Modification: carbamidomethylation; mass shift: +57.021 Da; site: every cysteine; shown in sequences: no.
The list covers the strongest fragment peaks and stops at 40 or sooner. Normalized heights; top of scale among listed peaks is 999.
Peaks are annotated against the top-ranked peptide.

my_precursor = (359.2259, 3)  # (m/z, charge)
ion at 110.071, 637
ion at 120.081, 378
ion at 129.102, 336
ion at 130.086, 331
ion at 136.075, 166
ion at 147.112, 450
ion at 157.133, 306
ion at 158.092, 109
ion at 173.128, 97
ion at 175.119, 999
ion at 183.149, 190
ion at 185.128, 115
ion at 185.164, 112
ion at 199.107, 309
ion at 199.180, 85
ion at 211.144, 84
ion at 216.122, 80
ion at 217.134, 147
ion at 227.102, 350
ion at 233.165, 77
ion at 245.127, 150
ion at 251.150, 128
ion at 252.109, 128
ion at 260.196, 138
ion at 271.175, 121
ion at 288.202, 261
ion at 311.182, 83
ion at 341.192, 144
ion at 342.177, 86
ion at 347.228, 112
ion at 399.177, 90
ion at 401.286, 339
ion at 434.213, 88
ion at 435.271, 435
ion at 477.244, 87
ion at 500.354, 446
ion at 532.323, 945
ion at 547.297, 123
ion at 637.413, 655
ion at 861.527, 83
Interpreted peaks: 175.119 -> y1, 637.413 -> y5, 110.071 -> imm(H), 500.354 -> y4, 401.286 -> y3, 288.202 -> y2, 271.175 -> y2-NH3, 158.092 -> y1-NH3, 477.244 -> PELH internal, 861.527 -> y7-H2O
Likeliest peptide: VPELHVLLR 99%
Modified residues: none
Theoretical neutral mass: 1074.6550 Da
Precursor mass error: +0.8 ppm
Backbone bonds with an ion: 5 of 8
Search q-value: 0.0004
Measured neutral mass: 1074.656 Da
Order not shown by the fragments: V1-L4

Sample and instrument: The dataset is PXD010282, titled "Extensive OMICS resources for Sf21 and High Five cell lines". Species listed for the study: Spodoptera frugiperda and Trichoplusia ni. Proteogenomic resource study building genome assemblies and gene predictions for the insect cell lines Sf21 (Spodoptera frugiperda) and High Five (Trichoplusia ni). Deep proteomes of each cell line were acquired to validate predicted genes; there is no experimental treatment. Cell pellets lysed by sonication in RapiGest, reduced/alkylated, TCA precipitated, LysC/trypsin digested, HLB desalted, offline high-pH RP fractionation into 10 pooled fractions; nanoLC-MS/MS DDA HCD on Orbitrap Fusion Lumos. Conditions of this sample: strain: Sf21; material: cells; extract: tryptic peptides, high pH reversed-phase prefractionated; method: MaxQuant Andromeda peak list, HCD FTMS. Digestion enzyme: trypsin. Fragment peaks have been charge-reduced to 1+ wherever their charge could be determined.